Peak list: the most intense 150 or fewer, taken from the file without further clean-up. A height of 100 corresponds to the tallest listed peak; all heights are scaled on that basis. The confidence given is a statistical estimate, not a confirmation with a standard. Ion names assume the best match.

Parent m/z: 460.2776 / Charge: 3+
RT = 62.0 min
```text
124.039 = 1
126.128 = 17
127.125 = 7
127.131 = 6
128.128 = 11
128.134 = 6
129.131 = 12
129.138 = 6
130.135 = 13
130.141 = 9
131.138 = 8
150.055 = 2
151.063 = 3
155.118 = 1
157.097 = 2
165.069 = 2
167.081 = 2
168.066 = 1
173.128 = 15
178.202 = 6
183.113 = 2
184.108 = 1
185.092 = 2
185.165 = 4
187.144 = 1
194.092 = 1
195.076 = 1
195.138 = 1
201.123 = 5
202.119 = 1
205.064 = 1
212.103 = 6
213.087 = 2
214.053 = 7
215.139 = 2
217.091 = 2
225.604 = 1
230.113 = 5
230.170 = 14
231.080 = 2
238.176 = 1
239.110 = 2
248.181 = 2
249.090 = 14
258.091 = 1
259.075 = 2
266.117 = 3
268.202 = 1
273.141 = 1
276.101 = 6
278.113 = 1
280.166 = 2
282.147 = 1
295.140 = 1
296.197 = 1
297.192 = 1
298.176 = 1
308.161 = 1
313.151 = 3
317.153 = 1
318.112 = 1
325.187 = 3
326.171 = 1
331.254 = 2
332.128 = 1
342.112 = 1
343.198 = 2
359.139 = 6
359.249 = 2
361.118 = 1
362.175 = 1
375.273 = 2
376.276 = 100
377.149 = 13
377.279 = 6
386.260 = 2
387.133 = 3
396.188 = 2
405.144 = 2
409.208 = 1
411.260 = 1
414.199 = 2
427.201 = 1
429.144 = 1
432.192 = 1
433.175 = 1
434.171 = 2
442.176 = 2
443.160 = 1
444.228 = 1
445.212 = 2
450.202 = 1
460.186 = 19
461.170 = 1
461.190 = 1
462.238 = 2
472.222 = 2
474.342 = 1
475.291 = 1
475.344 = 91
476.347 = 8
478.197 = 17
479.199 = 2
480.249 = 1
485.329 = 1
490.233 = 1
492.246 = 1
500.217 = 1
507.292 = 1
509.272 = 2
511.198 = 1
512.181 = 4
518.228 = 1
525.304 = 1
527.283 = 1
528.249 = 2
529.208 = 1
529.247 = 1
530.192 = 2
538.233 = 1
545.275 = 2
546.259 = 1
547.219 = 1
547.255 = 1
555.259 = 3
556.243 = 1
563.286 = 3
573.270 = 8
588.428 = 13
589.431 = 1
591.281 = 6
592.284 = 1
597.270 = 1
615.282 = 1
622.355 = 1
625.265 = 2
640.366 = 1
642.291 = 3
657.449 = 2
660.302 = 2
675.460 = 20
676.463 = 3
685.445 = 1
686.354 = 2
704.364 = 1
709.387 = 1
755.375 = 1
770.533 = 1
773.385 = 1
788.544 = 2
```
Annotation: y1 +K[+229.1629] (376.28); y2 +V (475.34); y2 2+ (238.18); y3 +L (588.43); y4 +S (675.46); y5 +L (788.54); b2 +TM[+15.9949] (249.09); b3 +Q (377.15); b4 +T (478.20); b5 +L (591.28); b6 +L (704.36); y1-NH3 (359.25); y4-H2O (657.45); y5-H2O (770.53); y5-NH3 2+ (386.26); b2-CH4SO (185.09); b2-H2O (231.08); b3-CH4SO (313.15); b3-H2O (359.14); b4-CH4SO (414.20); b5-CH4SO (527.28); b5-H2O (573.27); b6-CH4SO (640.37); b6-H2O (686.35); b7-H2O (773.39); a4 (450.20); a5 (563.29); int. LS-CO (173.13); int. LS-H2O (183.11); int. TL-CO (187.14); int. LS (201.12); int. QT-CO (202.12); int. QT-H2O (212.10); int. TL (215.14); int. QT (230.11); int. M[+15.9949]Q (276.10); int. QTL-H2O (325.19); int. QTL (343.20); int. M[+15.9949]QTL (490.23); cleaved tag (230.17); tag reporter (126.13); tag reporter (127.13); tag reporter (127.13); tag reporter (128.13); tag reporter (128.13); tag reporter (129.13); tag reporter (129.14); tag reporter (130.14); tag reporter (130.14); tag reporter (131.14); y1 isotope (377.28); y2 isotope (476.35); b4 isotope (479.20); y3 isotope (589.43); b5 isotope (592.28); y4 isotope (676.46)
Top hit: TM[+15.9949]QTLLSLVK[+229.1629], 99%
Modified residues: oxidation on M2 and a TMT 6/10/11-plex tag on K10
Explained intensity: 76%
Bonds covered: 8 of 9
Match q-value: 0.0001
From protein: Hypoxanthine-guanine phosphoribosyltransferase (Hprt1, P00493)
Residues: 142-151
Protein's organism: Mus musculus
Neutral mass: 1377.811 Da
Residues the ladder does not order: T1-M2

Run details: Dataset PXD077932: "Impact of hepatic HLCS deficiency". The sample was obtained from Mus musculus. The sample: run type: fraction series; material: liver; genotype: Hlcs floxed; time: 24 h fasted; tmt mix: eGFP-injected control and iCre-injected Hlcs liver knockout; fraction: 7. Peptides were generated by digestion with trypsin. Note that the data were acquired on Orbitrap Fusion Lumos with HCD fragmentation.